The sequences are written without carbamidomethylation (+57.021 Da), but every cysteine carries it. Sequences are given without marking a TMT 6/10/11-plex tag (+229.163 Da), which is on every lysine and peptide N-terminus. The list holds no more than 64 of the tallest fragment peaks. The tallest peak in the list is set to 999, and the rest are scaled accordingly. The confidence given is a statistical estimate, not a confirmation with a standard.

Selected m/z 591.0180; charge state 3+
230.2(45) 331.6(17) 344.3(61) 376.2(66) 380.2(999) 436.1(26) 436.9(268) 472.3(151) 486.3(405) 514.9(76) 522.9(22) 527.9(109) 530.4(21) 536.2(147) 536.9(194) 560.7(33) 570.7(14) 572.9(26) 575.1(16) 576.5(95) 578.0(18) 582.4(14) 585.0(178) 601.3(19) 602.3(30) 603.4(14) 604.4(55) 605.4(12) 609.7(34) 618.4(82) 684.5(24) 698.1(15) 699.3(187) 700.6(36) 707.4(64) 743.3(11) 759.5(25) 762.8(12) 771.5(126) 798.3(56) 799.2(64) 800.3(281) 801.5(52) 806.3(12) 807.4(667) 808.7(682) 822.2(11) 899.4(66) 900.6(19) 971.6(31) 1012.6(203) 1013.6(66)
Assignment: GKDLVTYCK, firm
Modified residues: only the fixed ones; Elemental formula: C71[13C]12H138N15[15N]3O21S; Calculated monoisotopic mass: 1770.0318 Da; Mass error: +0.2 ppm; Intensity explained: 57%; Protein: Polyol phosphate phosphatase PYP1 (PYP1, P53981); Residues: 198-206; Protein's organism: Saccharomyces cerevisiae; Order taken from the database: G1-D3
Annotated peaks: 376.2 = y1; 380.2 = b3(2+); 436.9 = b4(2+); 486.3 = b5(2+); 527.9 = b6-H2O(2+); 536.2 = y2; 536.9 = b6(2+); 585.0 = parent-H2O(3+); 618.4 = b7(2+); 699.3 = y3; 759.5 = b3; 800.3 = y4; 801.5 = y4+i; 899.4 = y5; 900.6 = y5+i; 971.6 = b5; 1012.6 = y6; 1013.6 = y6+i

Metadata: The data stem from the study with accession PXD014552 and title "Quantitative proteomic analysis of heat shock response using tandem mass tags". organism=Saccharomyces cerevisiae. Experimental condition: run type: fraction series; method: TMT 2-plex, multinotch SPS-MS3, Orbitrap Fusion; fraction: super-fraction 12. Fragments were measured at unit resolution, so match them within 0.5 m/z.